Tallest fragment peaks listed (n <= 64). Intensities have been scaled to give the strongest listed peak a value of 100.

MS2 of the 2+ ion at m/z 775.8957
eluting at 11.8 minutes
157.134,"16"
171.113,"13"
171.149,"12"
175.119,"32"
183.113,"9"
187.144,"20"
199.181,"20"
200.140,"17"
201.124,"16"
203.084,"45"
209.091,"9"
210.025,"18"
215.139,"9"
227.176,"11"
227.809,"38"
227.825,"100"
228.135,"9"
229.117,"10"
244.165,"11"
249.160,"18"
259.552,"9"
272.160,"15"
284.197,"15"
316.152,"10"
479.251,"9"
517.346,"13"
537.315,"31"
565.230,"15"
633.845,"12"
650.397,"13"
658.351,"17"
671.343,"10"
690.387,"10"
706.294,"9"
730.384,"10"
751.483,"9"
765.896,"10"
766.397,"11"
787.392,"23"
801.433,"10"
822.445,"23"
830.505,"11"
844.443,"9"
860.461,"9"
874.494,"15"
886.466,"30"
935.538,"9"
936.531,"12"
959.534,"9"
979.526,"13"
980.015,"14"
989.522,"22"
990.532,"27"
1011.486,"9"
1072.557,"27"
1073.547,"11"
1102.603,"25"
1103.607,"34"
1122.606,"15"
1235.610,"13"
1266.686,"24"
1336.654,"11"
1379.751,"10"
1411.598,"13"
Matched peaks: y1 (175.119), y6 (658.351), y7 (787.392), y8 (886.466), y9 (1072.557), y10 (1235.610), y11 (1336.654), b2 (215.139), b4 (479.251), a2 (187.144)
Interpretation: TLTYWVEGESLPR (prob. 0.99)
Modified residues: none
Theoretical neutral mass: 1549.7777 Da
Source protein: Fumarate reductase flavoprotein subunit (F2N06_02280, A0A6C7UNA9)
Protein's organism: Campylobacter jejuni

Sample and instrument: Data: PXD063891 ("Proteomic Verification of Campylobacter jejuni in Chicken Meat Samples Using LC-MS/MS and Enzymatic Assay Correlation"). Source species: Campylobacter jejuni. Bacterial colonies isolated from retail chicken meat, screened with a chromogenic hippuricase assay for Campylobacter jejuni, were analysed by shotgun proteomics to verify species identity. Isolates with both positive and negative enzymatic results were included. Conditions of this sample: material: bacterial colonies isolated from retail chicken meat; medium: selective agar, microaerobic, 37 °C; extract: whole-cell lysate, in-gel trypsin digest. Digestion of the proteins employed trypsin. The measurements were made on Orbitrap Exploris 240.